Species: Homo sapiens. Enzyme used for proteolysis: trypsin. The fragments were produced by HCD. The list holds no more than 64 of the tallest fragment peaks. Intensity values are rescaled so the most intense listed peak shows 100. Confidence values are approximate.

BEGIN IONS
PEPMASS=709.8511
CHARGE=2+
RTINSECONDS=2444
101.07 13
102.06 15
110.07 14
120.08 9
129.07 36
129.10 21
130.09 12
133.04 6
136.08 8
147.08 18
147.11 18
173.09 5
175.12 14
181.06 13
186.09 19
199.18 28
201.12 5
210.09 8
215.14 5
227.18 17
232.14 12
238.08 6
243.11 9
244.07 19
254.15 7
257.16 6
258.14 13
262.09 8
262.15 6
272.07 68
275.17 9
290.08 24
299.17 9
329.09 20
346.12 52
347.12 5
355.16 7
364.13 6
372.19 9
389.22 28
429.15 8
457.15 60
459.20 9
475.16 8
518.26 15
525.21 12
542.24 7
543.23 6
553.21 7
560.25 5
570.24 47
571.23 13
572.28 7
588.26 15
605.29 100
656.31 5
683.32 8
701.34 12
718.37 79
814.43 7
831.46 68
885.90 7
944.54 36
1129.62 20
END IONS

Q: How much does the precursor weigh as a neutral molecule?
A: Applying (m/z − 1.00728) × 2 yields 1417.688 Da.

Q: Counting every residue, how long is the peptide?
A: Number of residues: 12.

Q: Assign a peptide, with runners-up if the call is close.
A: EC[Carbamidomethyl]GQLLISENQK, probability 99%

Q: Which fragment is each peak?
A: 101.07: imm(Q), 102.06: a1, 129.10: y1-H2O, 130.09: y1-NH3, 133.04: imm(C(cam)), 147.11: y1, 186.09: int GQ, 199.18: int LL-CO, 201.12: int IS, 227.18: int LL, 243.11: int NQ, 257.16: y2-H2O, 258.14: y2-NH3, 262.09: a2, 272.07: b2-H2O, 275.17: y2, 290.08: b2, 299.17: int GQL, 329.09: b3-H2O, 346.12: int C[Carbamidomethyl]GQ, 372.19: y3-NH3, 389.22: y3, 457.15: b4-H2O, 475.16: b4, 518.26: y4, 570.24: b5-H2O, 605.29: y5, 683.32: b6-H2O, 701.34: parent-NH3++, 718.37: y6, 831.46: y7, 944.54: y8, 1129.62: y10

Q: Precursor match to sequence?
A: We calculate m/z 709.8508, so the error is +0.4 ppm.